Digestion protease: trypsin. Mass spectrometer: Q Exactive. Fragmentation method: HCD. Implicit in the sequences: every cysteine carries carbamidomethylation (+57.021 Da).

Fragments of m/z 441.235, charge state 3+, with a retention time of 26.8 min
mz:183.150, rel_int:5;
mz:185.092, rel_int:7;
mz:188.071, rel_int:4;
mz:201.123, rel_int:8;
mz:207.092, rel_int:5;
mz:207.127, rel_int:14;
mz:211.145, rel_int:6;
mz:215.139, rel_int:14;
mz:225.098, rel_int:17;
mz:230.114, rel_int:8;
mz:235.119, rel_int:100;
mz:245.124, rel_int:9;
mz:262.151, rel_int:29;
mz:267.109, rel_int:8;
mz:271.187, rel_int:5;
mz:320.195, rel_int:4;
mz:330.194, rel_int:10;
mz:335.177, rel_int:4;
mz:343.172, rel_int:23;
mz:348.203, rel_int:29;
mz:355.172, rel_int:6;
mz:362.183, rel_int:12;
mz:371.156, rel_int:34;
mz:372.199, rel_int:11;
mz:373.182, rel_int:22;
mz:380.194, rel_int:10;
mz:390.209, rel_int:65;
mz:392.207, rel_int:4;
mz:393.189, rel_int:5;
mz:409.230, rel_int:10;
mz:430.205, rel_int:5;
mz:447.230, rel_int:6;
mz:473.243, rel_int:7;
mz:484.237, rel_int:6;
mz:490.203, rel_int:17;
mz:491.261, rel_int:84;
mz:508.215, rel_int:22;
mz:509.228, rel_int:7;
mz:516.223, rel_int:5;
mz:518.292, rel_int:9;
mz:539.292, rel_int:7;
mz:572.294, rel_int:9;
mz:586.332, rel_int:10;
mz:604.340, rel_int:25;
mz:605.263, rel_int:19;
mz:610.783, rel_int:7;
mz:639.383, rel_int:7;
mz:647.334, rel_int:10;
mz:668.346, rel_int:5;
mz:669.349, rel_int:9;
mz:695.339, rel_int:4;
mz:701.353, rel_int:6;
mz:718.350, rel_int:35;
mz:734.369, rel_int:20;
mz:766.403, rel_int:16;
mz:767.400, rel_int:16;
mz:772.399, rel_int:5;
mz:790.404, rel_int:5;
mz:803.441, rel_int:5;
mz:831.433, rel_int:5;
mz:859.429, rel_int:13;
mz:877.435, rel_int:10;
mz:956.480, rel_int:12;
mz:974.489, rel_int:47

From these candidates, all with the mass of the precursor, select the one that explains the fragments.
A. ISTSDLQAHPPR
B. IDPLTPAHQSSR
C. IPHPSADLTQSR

(C)

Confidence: very high, 99%
Assigned peaks:
y2 +SR: 262.151
y3 +Q: 390.209
y4 +T: 491.261
y5 +L: 604.340
y7 +AD: 790.404
y8 +S: 877.435
y9 +P: 974.489
b2 +IP: 211.145
b3 +H: 348.203
b7: 718.350
b8 +L: 831.433
y2-NH3: 245.124
y3-H2O: 372.199
y3-NH3: 373.182
y4-H2O: 473.243
y5-H2O: 586.332
y6-H2O: 701.353
y7-H2O: 772.399
y8-H2O: 859.429
y9-H2O: 956.480
b3-H2O: 330.194
a2: 183.150
a8: 803.441
internal PS: 185.092
internal LT: 215.139
internal TQ: 230.114
internal PH: 235.119
internal PSAD: 371.156
internal HPSA: 393.189
internal PSADL: 484.237
internal PHPSAD: 605.263